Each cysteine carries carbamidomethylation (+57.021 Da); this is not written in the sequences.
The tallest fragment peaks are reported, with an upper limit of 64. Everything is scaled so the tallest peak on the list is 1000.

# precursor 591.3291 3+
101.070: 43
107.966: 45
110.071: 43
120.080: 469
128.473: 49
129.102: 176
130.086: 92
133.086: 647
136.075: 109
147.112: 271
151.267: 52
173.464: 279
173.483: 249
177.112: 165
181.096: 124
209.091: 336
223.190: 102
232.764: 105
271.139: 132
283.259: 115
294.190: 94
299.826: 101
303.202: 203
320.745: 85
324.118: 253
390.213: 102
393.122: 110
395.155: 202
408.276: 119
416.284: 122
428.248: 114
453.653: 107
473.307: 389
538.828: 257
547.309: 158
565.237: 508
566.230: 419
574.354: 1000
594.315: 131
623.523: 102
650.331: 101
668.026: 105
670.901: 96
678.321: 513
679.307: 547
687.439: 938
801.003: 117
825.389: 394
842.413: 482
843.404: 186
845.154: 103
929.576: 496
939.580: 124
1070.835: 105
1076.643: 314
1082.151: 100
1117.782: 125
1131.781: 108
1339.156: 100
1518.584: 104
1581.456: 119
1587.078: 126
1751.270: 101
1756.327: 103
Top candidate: QPDAGNIFK[+114.0429]ITGLGVK - 0.99
Mods: a diglycine remnant of ubiquitin on K9
Mass error: +1.5 ppm
Explained intensity: 57%
Bonds covered: 8 of 15
Protein match: Regucalcin (Rgn, Q64374)
Organism: Mus musculus
Observed mass: 1770.965 Da
Stretches of unproven order: Q1-I7, G14-V15
Annotation:
y6: 574.354
y7: 687.439
b7-17: 679.307
b7-18: 678.321
b6-18: 565.237
y8: 929.576
imm. F: 120.080
b8-18: 825.389
y5: 473.307
b2-17: 209.091
y9: 1076.643
y1: 147.112
y9^2: 538.828
b3-17: 324.118
y3: 303.202
b4-17: 395.155
b8: 843.404
y1-18: 129.102
y4: 416.284
FK[+114.0429] internal: 390.213
b11^2: 650.331
y1-17: 130.086
a1: 101.070

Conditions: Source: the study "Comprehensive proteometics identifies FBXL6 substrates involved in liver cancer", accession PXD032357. The sample was taken from Mus musculus. Sample details: material: liver tissue; health: hepatocellular carcinoma. The proteins were cleaved with trypsin. For these measurements the instrument was Orbitrap Fusion and fragmentation was done by HCD.